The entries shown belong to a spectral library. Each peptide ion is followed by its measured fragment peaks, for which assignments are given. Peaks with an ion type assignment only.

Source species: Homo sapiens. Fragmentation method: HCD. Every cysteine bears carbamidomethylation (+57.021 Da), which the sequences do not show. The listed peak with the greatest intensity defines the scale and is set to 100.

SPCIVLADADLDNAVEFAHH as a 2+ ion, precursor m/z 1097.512
Peak: 185.092 / 8 (b2)
Peak: 258.090 / 16 (int PC)
Peak: 275.124 / 11 (y2-H2O)
Peak: 345.122 / 42 (b3)
Peak: 430.211 / 19 (a4)
Peak: 458.205 / 81 (b4)
Peak: 470.242 / 11 (int PCIV)
Peak: 511.240 / 9 (y4)
Peak: 529.281 / 12 (a5)
Peak: 557.277 / 68 (b5)
Peak: 640.280 / 15 (y5)
Peak: 652.336 / 9 (b6-H2O)
Peak: 670.364 / 14 (b6)
Peak: 924.429 / 31 (y8)
Peak: 1042.503 / 14 (b10)
Peak: 1152.556 / 13 (y10)
Peak: 1267.573 / 19 (y11)
Peak: 1338.601 / 48 (y12)
Peak: 1453.621 / 61 (y13)
Peak: 1524.668 / 100 (y14)
Peak: 1637.751 / 83 (y15)
Peak: 1736.839 / 35 (y16)
Probability correct: 99%

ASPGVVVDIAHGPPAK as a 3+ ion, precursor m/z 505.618
Peak: 110.072 / 53 (immonium H)
Peak: 129.103 / 83 (y1-H2O)
Peak: 130.087 / 41 (y1-NH3)
Peak: 131.082 / 37 (a2)
Peak: 147.114 / 65 (y1)
Peak: 159.077 / 35 (b2)
Peak: 201.125 / 12 (y2-NH3)
Peak: 218.152 / 8 (y2)
Peak: 228.136 / 6 (a3)
Peak: 254.151 / 61 (int PGV)
Peak: 256.167 / 25 (int GVV)
Peak: 303.673 / 29 (y6++)
Peak: 314.173 / 10 (int VVD)
Peak: 315.204 / 12 (y3)
Peak: 323.173 / 7 (int GPPA)
Peak: 339.190 / 10 (y7++)
Peak: 353.220 / 34 (int PGVV)
Peak: 395.734 / 19 (y8++)
Peak: 412.258 / 34 (y4)
Peak: 452.292 / 10 (int PGVVV)
Peak: 452.928 / 100 (y14+++)
Peak: 469.280 / 60 (y5)
Peak: 502.782 / 36 (y10++)
Peak: 552.317 / 45 (y11++)
Peak: 567.317 / 30 (int PGVVVD)
Peak: 601.852 / 14 (y12++)
Peak: 606.339 / 41 (y6)
Peak: 630.362 / 41 (y13++)
Peak: 677.378 / 30 (y7)
Peak: 678.890 / 16 (y14++)
Peak: 790.463 / 16 (y8)
Peak: 905.490 / 58 (y9)
Peak: 1004.559 / 47 (y10)
Peak: 1103.626 / 19 (y11)
Probability correct: 99%

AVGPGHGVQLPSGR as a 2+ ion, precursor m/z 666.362
Peak: 110.072 / 11 (immonium H)
Peak: 143.118 / 10 (a2)
Peak: 155.081 / 3 (int GP)
Peak: 171.113 / 3 (b2)
Peak: 175.119 / 10 (y1)
Peak: 212.103 / 2 (int GPG)
Peak: 228.135 / 10 (b3)
Peak: 319.175 / 2 (y3)
Peak: 349.163 / 8 (int GPGH)
Peak: 364.200 / 2 (b5-H2O)
Peak: 399.199 / 3 (y4-NH3)
Peak: 416.225 / 40 (y4)
Peak: 475.760 / 22 (y9++)
Peak: 491.276 / 8 (a6)
Peak: 504.277 / 3 (y10++)
Peak: 519.269 / 18 (b6)
Peak: 529.312 / 11 (y5)
Peak: 543.793 / 6 (y11-H2O++)
Peak: 552.799 / 39 (y11++)
Peak: 572.309 / 9 (y12-H2O++)
Peak: 572.805 / 10 (y12-NH3++)
Peak: 576.290 / 8 (b7)
Peak: 581.310 / 100 (y12++)
Peak: 630.850 / 9 (y13++)
Peak: 640.334 / 3 (y6-NH3)
Peak: 657.361 / 37 (y6)
Peak: 675.359 / 3 (b8)
Peak: 756.439 / 15 (y7)
Peak: 803.419 / 7 (b9)
Peak: 813.458 / 61 (y8)
Peak: 916.506 / 10 (b10)
Peak: 950.514 / 17 (y9)
Peak: 1007.544 / 8 (y10)
Peak: 1104.607 / 3 (y11)
Peak: 1161.611 / 12 (y12)
Probability correct: 99%

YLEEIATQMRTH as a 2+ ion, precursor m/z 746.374
Peak: 110.072 / 22 (immonium H)
Peak: 136.076 / 67 (immonium Y)
Peak: 156.078 / 13 (y1)
Peak: 243.136 / 17 (int LE)
Peak: 249.160 / 92 (a2)
Peak: 257.126 / 8 (y2)
Peak: 259.094 / 24 (int EE)
Peak: 277.155 / 49 (b2)
Peak: 406.196 / 34 (b3)
Peak: 422.711 / 8 (y7++)
Peak: 535.236 / 33 (b4)
Peak: 543.766 / 7 (y9++)
Peak: 599.290 / 13 (y10-H2O++)
Peak: 608.296 / 13 (y10++)
Peak: 664.841 / 12 (y11++)
Peak: 672.326 / 18 (y5)
Peak: 773.369 / 51 (y6)
Peak: 844.410 / 100 (y7)
Peak: 957.496 / 45 (y8)
Peak: 1086.526 / 39 (y9)
Peak: 1215.571 / 57 (y10)
Probability correct: 90%

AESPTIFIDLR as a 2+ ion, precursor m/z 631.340
Peak: 120.081 / 10 (immonium F)
Peak: 157.098 / 6 (int SP-CO)
Peak: 158.094 / 3 (y1-NH3)
Peak: 167.083 / 3 (int SP-H2O)
Peak: 171.113 / 7 (int PT-CO)
Peak: 173.093 / 24 (a2)
Peak: 175.120 / 16 (y1)
Peak: 181.098 / 12 (int PT-H2O)
Peak: 185.093 / 6 (int SP)
Peak: 187.144 / 5 (int TI-CO)
Peak: 197.129 / 4 (int TI-H2O)
Peak: 199.108 / 6 (int PT)
Peak: 201.088 / 23 (b2)
Peak: 201.124 / 8 (int ID-CO)
Peak: 215.141 / 2 (int TI)
Peak: 229.119 / 2 (int ID)
Peak: 233.166 / 4 (int IF-CO)
Peak: 261.160 / 2 (int IF)
Peak: 268.130 / 10 (int SPT-H2O)
Peak: 270.110 / 4 (b3-H2O)
Peak: 271.177 / 3 (y2-NH3)
Peak: 286.141 / 3 (int SPT)
Peak: 288.119 / 5 (b3)
Peak: 288.204 / 100 (y2)
Peak: 294.182 / 8 (int PTI-H2O)
Peak: 312.193 / 2 (int PTI)
Peak: 376.186 / 3 (int FID)
Peak: 385.173 / 1 (b4)
Peak: 399.226 / 1 (int SPTI)
Peak: 403.231 / 7 (y3)
Peak: 516.316 / 8 (y4)
Peak: 663.385 / 47 (y5)
Peak: 776.470 / 18 (y6)
Peak: 877.518 / 11 (y7)
Peak: 974.571 / 7 (y8)
Peak: 1061.606 / 5 (y9)
Probability correct: 90%